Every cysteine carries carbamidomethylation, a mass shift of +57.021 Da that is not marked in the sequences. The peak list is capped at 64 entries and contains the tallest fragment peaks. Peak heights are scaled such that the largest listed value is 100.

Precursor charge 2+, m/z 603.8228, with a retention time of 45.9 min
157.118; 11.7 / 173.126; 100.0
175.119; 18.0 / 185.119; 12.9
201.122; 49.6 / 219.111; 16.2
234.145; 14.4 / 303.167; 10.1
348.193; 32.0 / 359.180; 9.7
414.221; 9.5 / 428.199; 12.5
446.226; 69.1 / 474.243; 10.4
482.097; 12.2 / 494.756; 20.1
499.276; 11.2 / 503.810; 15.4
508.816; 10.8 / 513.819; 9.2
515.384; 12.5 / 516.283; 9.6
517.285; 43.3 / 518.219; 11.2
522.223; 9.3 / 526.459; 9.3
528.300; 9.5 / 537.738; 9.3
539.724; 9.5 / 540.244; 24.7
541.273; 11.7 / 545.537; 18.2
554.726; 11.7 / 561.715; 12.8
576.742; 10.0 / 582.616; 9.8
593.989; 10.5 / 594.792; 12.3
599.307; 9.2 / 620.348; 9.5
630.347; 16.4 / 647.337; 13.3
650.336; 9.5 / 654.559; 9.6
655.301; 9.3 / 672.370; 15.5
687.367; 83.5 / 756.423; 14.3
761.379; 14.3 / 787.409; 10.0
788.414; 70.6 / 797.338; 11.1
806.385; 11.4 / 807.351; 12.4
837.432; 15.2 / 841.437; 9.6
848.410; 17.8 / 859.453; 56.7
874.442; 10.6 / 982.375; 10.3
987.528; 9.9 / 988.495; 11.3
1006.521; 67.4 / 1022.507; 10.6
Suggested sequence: SLFATGLAPDSK
Match confidence: confident, 99%
Next best: none close
Modified residues: none | Formula: C54H87N13O18 | Backbone bonds with an ion: 7 of 11 | Protein match: Chorein N-terminal domain-containing protein (TGME49_291180, S8F0C5) | Residues: 3136-3147 | Protein's organism: Toxoplasma gondii | Precursor neutral mass: 1205.631 Da | Residues whose order the peaks leave open: S1-L2, L7-A8, P9-D10, S11-K12
Fragment annotation:
| m/z | ion |
|---|---|
| 234.145 | y(2) +SK |
| 446.226 | y(4) +PD |
| 630.347 | y(6) +LA |
| 687.367 | y(7) +G |
| 788.414 | y(8) +T |
| 859.453 | y(9) +A |
| 1006.521 | y(10) +F |
| 201.122 | b(2) +SL |
| 348.193 | b(3) +F |
| 841.437 | y(9)-H2O |
| 494.756 | y(10)-H2O++ |
| 672.370 | b(7)-H2O |
| 173.126 | a(2) |

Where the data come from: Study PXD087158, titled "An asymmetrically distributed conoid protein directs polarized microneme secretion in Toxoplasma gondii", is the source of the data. Species: Toxoplasma gondii ME49. Recorded for this sample: extract: streptavidin enrichment of biotinylated proteins, in-gel tryptic digest. Digestion protease: trypsin.